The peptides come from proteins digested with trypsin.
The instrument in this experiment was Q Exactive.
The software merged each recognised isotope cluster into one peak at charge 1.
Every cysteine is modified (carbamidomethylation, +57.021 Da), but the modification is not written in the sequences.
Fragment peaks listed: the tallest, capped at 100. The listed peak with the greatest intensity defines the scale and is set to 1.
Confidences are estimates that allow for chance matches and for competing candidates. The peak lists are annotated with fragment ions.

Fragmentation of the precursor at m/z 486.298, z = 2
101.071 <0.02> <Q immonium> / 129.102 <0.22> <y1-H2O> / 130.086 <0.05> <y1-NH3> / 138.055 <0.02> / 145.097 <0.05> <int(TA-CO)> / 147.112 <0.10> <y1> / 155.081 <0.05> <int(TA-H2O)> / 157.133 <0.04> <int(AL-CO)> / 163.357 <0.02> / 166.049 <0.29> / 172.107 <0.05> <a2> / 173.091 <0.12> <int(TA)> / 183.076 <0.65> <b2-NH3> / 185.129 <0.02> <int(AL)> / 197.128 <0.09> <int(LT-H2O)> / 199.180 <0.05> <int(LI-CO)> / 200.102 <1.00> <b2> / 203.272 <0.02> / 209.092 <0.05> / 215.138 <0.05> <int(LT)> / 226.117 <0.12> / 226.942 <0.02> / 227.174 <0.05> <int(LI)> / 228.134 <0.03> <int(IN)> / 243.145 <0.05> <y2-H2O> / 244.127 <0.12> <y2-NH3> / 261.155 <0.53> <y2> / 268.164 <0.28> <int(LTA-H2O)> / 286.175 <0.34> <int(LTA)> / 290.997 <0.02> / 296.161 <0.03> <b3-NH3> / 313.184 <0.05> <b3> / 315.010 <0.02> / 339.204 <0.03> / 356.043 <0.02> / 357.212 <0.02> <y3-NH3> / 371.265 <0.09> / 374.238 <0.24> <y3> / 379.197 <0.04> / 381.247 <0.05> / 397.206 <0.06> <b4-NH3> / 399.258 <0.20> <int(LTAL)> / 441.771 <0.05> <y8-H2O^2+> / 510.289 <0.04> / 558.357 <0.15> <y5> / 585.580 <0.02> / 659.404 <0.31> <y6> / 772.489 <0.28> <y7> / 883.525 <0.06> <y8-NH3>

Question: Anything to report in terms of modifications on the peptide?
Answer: None.

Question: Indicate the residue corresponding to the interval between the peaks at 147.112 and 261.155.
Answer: A difference of 114.043 is observed; it matches asparagine (N), residue mass 114.043.

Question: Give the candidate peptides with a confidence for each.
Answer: AQLTALINK (secure)

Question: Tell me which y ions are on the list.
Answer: y1, y2, y3, y5, y6 and y7.

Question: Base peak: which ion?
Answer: The ion b2 accounts for m/z 200.102: the first 2 residues (AQ), charge 1+.

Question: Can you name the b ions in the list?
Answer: b2 and b3.

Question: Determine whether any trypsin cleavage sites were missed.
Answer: None.